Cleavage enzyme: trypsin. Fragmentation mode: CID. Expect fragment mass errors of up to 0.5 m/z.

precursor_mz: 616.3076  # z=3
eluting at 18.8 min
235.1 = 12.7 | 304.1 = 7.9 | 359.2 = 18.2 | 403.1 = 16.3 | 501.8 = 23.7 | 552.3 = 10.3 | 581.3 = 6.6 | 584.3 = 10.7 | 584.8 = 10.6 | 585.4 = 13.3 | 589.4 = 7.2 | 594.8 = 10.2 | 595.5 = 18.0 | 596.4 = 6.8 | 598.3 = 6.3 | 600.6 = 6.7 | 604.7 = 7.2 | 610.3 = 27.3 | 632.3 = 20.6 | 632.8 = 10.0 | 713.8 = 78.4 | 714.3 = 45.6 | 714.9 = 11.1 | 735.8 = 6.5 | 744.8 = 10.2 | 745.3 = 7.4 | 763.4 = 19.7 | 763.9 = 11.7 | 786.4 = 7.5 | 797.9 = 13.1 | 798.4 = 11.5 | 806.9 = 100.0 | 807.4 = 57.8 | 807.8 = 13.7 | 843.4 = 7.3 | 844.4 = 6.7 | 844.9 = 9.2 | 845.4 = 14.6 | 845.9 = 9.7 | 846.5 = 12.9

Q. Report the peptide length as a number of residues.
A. It has 13 residues.

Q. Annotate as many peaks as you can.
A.
y3 +PSR	359.2
y6++ +PNK[TMTpro]	501.8
y7++ +T	552.3
y8++ +C[Carbamidomethyl]	632.3
y9++ +Y	713.8
y10++ +V	763.4
y11++ +S	806.9
b2 +SM[Oxidation]	235.1
b5 +SVY	584.3
b7 +C[Carbamidomethyl]T	845.4
b10++ +PNK[TMTpro]	744.8
b3-H2O	304.1
b4-H2O	403.1
b10-H2O++	735.8

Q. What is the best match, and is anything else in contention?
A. SM[Oxidation]SVYC[Carbamidomethyl]TPNK[TMTpro]PSR, probability 99%

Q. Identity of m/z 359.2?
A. m/z 359.2 is y3: the last 3 residues (PSR), charge 1+.

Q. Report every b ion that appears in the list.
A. b2, b5, b7 and b10.